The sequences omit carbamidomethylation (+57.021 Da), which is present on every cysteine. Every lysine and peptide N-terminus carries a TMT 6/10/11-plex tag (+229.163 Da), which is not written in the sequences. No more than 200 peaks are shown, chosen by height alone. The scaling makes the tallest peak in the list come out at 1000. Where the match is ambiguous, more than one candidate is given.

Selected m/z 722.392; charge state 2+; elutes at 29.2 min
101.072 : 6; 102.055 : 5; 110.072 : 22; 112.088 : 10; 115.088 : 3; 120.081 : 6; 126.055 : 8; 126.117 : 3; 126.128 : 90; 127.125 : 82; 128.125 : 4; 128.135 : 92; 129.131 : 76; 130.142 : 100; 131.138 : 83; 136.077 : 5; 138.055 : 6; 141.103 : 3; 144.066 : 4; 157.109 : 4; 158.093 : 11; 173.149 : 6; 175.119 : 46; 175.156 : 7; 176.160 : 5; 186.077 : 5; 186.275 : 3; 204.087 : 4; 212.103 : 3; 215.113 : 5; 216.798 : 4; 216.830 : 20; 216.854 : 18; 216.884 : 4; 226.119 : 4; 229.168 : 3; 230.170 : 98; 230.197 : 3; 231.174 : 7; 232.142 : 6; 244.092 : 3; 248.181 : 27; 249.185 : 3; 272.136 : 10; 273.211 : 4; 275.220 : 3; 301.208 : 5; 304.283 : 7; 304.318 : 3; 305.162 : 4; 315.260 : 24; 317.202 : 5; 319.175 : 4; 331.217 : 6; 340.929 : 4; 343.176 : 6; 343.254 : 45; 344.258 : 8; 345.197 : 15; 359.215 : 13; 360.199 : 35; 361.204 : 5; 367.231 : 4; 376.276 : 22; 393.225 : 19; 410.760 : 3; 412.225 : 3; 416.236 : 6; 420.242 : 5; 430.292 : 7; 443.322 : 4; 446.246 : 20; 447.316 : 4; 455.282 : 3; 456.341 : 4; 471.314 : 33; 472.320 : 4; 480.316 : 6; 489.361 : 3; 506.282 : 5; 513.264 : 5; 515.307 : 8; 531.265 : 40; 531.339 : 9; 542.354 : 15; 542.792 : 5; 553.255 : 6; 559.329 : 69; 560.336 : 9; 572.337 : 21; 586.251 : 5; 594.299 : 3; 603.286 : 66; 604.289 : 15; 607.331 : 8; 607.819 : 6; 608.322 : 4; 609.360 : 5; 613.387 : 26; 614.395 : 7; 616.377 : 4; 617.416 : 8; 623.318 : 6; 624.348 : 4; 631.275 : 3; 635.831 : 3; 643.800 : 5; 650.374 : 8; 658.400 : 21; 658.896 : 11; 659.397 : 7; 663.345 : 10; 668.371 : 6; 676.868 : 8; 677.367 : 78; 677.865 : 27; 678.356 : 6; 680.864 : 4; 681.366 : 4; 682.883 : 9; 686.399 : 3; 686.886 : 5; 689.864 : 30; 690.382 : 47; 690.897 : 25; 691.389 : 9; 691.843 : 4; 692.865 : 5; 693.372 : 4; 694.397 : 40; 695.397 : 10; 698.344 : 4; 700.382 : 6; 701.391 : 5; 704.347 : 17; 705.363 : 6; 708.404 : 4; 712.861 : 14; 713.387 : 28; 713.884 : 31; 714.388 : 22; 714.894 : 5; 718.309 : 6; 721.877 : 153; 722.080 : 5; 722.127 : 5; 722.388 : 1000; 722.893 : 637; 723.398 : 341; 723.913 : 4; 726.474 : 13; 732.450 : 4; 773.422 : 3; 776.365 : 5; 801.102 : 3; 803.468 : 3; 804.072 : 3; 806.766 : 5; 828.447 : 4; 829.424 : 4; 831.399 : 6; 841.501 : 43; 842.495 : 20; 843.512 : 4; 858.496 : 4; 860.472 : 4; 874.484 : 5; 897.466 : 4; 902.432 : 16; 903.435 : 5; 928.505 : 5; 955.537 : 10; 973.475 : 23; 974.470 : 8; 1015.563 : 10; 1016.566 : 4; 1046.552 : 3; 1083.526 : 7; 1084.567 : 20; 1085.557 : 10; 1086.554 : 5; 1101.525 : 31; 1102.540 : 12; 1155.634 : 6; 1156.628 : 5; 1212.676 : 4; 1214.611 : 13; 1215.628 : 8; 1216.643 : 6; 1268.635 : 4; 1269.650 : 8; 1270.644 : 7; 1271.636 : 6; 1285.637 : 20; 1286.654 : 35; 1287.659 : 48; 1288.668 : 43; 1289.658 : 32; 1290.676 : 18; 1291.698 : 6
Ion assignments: y1+ (175.119), y2+ (232.142), y4+ (360.199), y6+ (603.286), y7+ (718.309), y8+ (831.399), y9+ (902.432), y10+ (973.475), y11+ (1101.525), b1+ (343.254), b2+ (471.314), b3+ (542.354), b4+ (613.387), b5+ (726.474), b6+ (841.501), b7+ (955.537), b8+ (1084.567), b9+ (1155.634), b11+ (1269.650), y1-H2O+ (157.109), y1-NH3+ (158.093), y2-NH3+ (215.113), y3-NH3+ (272.136), y4-NH3+ (343.176), y6-NH3+ (586.251), y11-H2O+ (1083.526), a1+ (315.260), a2+ (443.322), p-H2O++ (713.387), p-NH3++ (713.884), p++ (722.388), imm Q (101.072), imm E (102.055), imm R-NH3 (112.088), cleaved tag (230.170), reporter ion (126.117), reporter ion (126.128), reporter ion (127.125), reporter ion (128.125), reporter ion (128.135), reporter ion (129.131), reporter ion (130.142), reporter ion (131.138), cleaved tag isotope (231.174), b1+ isotope (344.258), y4+ isotope (361.204), b2+ isotope (472.320), y6+ isotope (604.289), b4+ isotope (614.395), p-NH3++ isotope (714.388), p-NH3++ 2nd isotope (714.894), p++ isotope (722.893), p++ 2nd isotope (723.398), y9+ isotope (903.435), y10+ isotope (974.470), b9+ isotope (1156.628), b11+ isotope (1270.644), b11+ 2nd isotope (1271.636)
Peptide: LQAALDNEAGGR [confident]
Mods: only the fixed ones; Chemical formula: C57[13C]4H103N18[15N]O21; Matched intensity: 68%; Cleavages seen: 11 of 11; Source protein: Heterogeneous nuclear ribonucleoprotein U (Hnrnpu, Q6IMY8); Measured neutral mass: 1442.769 Da; Residues the ladder does not order: none

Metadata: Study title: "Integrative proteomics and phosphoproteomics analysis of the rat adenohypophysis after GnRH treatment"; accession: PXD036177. Species: Rattus norvegicus. Sample details: material: adenohypophysis; multiplexed conditions: negative control and GnRH (gonadorelin) treated. The proteins underwent trypsin digestion. Which instrument and fragmentation? Q Exactive HF and HCD.